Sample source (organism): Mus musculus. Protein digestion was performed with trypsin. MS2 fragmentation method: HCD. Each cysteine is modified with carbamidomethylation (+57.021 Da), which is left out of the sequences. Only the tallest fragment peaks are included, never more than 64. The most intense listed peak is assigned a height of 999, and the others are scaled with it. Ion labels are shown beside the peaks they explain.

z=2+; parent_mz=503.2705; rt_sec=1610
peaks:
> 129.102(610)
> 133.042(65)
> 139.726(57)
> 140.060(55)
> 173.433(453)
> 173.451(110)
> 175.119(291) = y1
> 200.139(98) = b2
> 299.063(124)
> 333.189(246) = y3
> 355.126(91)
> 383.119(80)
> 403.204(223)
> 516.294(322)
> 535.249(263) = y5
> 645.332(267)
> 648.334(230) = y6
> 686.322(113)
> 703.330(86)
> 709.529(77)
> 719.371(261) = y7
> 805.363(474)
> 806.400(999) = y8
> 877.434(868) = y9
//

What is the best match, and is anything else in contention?
KASALSDASR
P(correct): 99%